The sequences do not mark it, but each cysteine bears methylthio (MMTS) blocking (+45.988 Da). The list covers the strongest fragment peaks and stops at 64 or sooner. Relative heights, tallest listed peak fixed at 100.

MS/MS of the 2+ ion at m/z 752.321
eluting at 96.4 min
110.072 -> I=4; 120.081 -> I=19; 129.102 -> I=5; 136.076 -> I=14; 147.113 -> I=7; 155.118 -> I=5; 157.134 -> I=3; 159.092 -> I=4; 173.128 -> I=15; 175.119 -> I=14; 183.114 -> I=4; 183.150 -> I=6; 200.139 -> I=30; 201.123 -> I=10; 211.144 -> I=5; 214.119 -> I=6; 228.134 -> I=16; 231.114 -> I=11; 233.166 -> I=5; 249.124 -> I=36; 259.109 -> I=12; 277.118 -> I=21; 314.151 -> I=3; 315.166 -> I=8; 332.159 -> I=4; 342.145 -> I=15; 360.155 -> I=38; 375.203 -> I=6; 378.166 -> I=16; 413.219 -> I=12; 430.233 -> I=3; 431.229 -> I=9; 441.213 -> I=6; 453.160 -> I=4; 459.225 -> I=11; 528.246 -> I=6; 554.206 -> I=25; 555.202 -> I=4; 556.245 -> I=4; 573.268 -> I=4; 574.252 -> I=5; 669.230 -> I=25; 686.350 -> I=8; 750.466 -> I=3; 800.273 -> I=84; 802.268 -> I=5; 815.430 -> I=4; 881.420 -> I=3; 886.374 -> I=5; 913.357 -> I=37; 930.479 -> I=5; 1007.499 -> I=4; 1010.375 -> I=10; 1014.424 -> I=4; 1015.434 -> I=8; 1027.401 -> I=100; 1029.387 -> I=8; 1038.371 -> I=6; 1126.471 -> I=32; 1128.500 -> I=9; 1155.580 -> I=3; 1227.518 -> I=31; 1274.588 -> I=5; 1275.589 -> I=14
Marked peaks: y1 175.12, y3 453.16, y4 554.21, y5 669.23, y6 800.27, y7 913.36, y8 1027.40, y9 1126.47, y10 1227.52, b2 277.12, b3 378.17, y8-17 1010.38, b2-18 259.11, b3-18 360.16, b4-18 459.23, b5-18 573.27, b5-17 574.25, b6-18 686.35, a2 249.12, int(TV-28) 173.13, int(TV-18) 183.11, int(NI-28) 200.14, int(TV) 201.12, int(VN) 214.12, int(NI) 228.13, int(TVN) 315.17, imm. F 120.08
Rank 1: EFTVNIMDTCER
P(correct): 0.99
Modifications: only the fixed ones
Elemental formula: C61H98N16O22S3
From protein: DnaJ homolog subfamily A member 3, mitochondrial (Dnaja3, A6K4R9)
Species: Rattus norvegicus
Observed mass: 1502.627 Da
Stretches of unproven order: E1-F2, C10-E11

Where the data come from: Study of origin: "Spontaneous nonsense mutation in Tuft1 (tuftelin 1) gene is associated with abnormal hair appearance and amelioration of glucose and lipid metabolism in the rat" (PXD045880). organism=Rattus norvegicus. Sample details: strain: BXH6 recombinant inbred; material: liver; genotype: wild type. The peptides come from proteins digested with trypsin. Precursors were fragmented using HCD; instrument: Orbitrap Exploris 480.